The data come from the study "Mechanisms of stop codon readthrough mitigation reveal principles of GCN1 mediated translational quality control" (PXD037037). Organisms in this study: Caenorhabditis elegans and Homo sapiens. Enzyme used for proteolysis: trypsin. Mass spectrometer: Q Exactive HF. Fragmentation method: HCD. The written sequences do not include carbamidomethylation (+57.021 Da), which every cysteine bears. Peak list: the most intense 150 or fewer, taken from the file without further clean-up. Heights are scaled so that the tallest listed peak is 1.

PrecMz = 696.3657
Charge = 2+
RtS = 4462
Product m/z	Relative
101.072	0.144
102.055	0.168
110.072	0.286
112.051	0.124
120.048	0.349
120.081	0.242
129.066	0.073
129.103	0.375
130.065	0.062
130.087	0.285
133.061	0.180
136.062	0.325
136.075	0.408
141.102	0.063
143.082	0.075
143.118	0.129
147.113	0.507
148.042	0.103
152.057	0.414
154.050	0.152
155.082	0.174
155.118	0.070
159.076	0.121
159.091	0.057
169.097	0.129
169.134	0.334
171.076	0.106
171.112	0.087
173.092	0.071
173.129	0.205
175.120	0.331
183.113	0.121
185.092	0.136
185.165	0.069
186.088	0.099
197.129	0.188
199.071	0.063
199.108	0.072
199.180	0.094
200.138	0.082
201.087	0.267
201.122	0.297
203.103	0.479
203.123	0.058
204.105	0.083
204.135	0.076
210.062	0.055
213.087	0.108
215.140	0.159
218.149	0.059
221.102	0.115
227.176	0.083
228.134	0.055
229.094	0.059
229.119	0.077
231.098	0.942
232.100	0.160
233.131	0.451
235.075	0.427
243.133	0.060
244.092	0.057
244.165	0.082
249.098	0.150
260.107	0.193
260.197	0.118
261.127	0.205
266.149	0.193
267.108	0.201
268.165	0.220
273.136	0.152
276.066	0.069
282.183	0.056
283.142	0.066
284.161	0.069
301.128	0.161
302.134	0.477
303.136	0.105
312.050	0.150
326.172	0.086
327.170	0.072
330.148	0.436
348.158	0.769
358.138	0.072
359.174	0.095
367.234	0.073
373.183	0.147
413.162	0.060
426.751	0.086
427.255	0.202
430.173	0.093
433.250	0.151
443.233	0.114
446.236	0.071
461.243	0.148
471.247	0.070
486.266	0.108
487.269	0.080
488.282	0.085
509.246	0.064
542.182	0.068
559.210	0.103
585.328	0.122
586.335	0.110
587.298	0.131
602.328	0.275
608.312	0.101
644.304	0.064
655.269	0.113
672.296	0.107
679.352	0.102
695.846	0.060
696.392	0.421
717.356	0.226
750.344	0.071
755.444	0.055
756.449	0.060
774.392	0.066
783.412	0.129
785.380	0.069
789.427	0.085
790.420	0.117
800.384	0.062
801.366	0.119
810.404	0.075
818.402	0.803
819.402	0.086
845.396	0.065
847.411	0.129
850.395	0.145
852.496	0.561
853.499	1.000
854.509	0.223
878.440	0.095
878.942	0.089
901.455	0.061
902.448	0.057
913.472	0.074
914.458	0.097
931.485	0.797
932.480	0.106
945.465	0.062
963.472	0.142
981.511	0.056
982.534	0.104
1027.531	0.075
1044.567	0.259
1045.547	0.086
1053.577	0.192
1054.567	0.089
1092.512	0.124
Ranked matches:
#1 LSM(+15.99)ILTDNNNIK: 99%
Precursor mass error: +3.0 ppm
Explained intensity: 26%
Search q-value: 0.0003
Residues the ladder does not order: L1-S2
Fragment assignments: y1-H2O (129.103) | y1-NH3 (130.087) | y1 (147.113) | a2 (173.129) | b2-H2O (183.113) | b2 (201.122) | y2 (260.197) | b3-CH4SO (284.161) | b3-H2O (330.148) | b3 (348.158) | a4 (433.250) | b4-H2O (443.233) | b4 (461.243) | y4 (488.282) | y10-H2O++ (587.298) | y5 (602.328) | y6 (717.356) | y7-H2O (800.384) | y7-NH3 (801.366) | y7 (818.402) | y7 isotope (819.402) | y8-H2O (913.472) | y8-NH3 (914.458) | y8 (931.485) | y9-NH3 (1027.531) | y9 (1044.567)